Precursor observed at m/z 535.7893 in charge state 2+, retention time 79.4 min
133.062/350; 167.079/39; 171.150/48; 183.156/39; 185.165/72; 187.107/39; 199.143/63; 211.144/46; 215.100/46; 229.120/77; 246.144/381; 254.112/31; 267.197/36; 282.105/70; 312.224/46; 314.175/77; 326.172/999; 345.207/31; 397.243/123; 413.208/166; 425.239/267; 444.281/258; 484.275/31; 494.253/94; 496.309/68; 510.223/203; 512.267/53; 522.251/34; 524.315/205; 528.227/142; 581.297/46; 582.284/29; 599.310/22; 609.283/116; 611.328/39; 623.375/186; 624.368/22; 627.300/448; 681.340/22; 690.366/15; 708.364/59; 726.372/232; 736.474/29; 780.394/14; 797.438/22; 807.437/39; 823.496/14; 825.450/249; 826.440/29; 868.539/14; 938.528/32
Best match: DHGIRFVLN
Posterior probability: 0.90
Next best: none
Modifications: none | Formula: C48H75N15O13 | Calculated mass: 1069.5669 Da | Mass error: -2.6 ppm | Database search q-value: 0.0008 | Measured neutral mass: 1069.564 Da | Residues the ladder does not order: D1-F6
Ions assigned: 133.062 y1, 229.120 y2-NH3, 246.144 y2, 345.207 y3, 708.364 b6-H2O, 726.372 b6, 807.437 b7-H2O, 825.450 b7, 938.528 b8

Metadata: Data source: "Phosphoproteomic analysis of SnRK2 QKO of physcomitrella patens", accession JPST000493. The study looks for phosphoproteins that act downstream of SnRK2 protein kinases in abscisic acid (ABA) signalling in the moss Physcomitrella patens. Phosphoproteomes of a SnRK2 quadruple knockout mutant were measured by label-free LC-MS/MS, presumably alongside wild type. Experimental condition: organism: Physcomitrella patens. The protein sample was treated with trypsin for digestion. MS instrument: TripleTOF 5600.